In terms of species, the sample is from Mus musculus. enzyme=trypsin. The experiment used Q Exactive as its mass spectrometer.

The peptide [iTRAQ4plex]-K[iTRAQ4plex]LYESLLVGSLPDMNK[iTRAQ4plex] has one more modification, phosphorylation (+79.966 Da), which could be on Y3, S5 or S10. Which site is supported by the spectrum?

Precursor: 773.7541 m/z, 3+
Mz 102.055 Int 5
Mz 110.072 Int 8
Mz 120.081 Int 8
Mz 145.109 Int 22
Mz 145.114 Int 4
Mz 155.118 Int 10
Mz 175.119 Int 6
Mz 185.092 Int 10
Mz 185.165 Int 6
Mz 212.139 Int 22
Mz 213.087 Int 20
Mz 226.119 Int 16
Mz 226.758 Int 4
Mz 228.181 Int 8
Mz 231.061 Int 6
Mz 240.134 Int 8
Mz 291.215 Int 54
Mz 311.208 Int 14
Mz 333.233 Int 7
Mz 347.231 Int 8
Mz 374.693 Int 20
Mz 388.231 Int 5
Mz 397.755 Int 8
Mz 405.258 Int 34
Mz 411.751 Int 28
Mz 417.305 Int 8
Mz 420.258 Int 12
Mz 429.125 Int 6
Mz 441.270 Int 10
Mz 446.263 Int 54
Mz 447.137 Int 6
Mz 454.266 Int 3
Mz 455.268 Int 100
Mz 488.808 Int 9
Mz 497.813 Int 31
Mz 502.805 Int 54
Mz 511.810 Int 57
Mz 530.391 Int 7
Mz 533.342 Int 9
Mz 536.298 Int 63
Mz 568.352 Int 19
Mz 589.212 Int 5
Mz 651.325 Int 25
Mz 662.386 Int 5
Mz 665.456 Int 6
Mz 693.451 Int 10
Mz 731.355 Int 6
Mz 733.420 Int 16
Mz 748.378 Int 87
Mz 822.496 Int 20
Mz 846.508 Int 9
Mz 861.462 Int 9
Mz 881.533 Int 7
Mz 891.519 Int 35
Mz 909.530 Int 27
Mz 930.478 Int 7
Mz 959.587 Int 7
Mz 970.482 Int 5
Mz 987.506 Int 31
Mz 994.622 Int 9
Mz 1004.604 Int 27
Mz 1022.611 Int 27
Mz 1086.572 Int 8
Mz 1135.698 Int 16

S10 is the modified position, so the peptide reads [iTRAQ4plex]-K[iTRAQ4plex]LYESLLVGS[Phospho]LPDMNK[iTRAQ4plex]. S10 accounts for b5++ at 455.268, b6++ at 511.810 and b5 at 909.530, which S5 cannot do. ion(s): b4++ at 411.751, b5++ at 455.268 and b6++ at 511.810 | fits: S10 | does not fit: Y3.

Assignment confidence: near certain
Identified fragments: {"imm E": 102.055, "whole tag": 145.109, "internal PD-CO": 185.092, "internal PD": 213.087, "y1": 291.215, "b3++": 347.231, "y5++": 374.693, "y2-NH3": 388.231, "y2": 405.258, "b4++": 411.751, "b1": 417.305, "b5-H2O++": 446.263, "b5++": 455.268, "b6-H2O++": 502.805, "b6++": 511.810, "b2": 530.391, "y3": 536.298, "b7++": 568.352, "y4": 651.325, "a3": 665.456, "b3": 693.451, "y5-NH3": 731.355, "y5": 748.378, "b4": 822.496, "y6": 861.462, "a5": 881.533, "b5-H2O": 891.519, "b5": 909.530, "y7-H3PO4": 930.478, "y8-H3PO4": 987.506, "a6": 994.622, "b6-H2O": 1004.604, "b6": 1022.611, "y9-H3PO4": 1086.572, "b7": 1135.698}